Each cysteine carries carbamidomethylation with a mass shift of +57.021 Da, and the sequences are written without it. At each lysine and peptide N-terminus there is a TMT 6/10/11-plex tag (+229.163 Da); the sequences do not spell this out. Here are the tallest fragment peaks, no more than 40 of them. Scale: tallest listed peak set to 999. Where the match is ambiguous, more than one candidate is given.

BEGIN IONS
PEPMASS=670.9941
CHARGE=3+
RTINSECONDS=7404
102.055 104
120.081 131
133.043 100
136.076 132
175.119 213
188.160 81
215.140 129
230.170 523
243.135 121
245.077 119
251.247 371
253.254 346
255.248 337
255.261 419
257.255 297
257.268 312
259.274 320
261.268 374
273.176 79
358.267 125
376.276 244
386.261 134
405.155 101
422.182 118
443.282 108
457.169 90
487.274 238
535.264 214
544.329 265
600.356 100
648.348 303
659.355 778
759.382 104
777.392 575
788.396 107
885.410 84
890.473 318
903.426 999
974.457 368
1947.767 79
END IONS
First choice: GVGTDEDAM[Oxidation]IEILCSR
Match confidence: high, 99%
Modified residues: oxidation on M9; Formula: C79[13C]4H140N21[15N]O31S2; Share of listed intensity explained: 60%; Cleavages seen: 13 of 15; Order not shown by the fragments: G1-V2, C14-S15
Marked peaks: 903.43 [b7] | 659.36 [b5] | 777.39 [y6] | 230.17 [cleaved tag] | 974.46 [b8] | 890.47 [y7] | 648.35 [y5] | 544.33 [b4] | 535.26 [y4] | 175.12 [y1] | 386.26 [b2] | 215.14 [internal IE-CO] | 358.27 [a2] | 243.14 [internal IE] | 245.08 [internal DE] | 422.18 [y3] | 443.28 [b3] | 788.40 [b6] | 759.38 [y6-H2O] | 102.06 [E immonium] | 405.16 [y3-NH3] | 133.04 [C(cam) immonium] | 885.41 [b7-H2O]

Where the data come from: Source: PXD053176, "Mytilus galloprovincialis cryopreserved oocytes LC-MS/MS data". Taxon: Mytilus galloprovincialis. Recorded for this sample: material: oocytes; multiplexed conditions: seawater control, DMSO 1.5 M, ethylene glycol 1.5 M, each cryoprotectant with flash freezing or monitored slow freezing; fraction: 3. Enzyme used for proteolysis: trypsin. The instrument in this experiment was LTQ Orbitrap Elite.